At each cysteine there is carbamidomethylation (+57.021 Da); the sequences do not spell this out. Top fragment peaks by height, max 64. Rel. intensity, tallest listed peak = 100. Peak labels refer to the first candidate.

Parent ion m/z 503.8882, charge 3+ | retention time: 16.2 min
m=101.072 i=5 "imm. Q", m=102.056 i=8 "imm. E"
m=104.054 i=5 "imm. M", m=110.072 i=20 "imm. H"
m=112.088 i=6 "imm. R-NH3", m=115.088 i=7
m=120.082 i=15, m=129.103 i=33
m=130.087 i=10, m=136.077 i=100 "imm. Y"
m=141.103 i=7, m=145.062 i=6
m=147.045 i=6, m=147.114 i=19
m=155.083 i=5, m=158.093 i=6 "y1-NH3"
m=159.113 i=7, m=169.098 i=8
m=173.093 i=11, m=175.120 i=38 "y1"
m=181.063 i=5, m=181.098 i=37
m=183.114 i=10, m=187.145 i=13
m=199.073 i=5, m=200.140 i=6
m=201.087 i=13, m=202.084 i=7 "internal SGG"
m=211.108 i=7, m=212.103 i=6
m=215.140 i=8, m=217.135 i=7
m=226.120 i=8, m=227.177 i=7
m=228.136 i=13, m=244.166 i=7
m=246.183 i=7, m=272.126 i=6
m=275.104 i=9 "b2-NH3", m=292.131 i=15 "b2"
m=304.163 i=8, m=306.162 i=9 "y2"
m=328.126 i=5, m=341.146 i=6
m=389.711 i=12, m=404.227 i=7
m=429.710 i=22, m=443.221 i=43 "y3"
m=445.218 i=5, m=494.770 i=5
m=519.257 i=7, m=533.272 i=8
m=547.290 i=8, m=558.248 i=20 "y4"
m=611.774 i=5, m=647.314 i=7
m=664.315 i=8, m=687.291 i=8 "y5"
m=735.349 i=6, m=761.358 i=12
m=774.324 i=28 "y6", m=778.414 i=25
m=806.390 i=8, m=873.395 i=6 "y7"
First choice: YQSGGGSVSEN(+0.98)HMR (confident)
Modifications: deamidation on N11
Elemental formula: C60H92N20O24S
Calculated monoisotopic mass: 1508.6314 Da
Precursor error: +7.5 ppm
Matched intensity: 42%
Order taken from the database: Y1-Q2, S3-S7

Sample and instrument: Sample species: Homo sapiens. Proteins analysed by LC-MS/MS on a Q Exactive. The sample: method: Q Exactive, LC-MS/MS. Proteolysis was carried out with trypsin. Fragmented by HCD.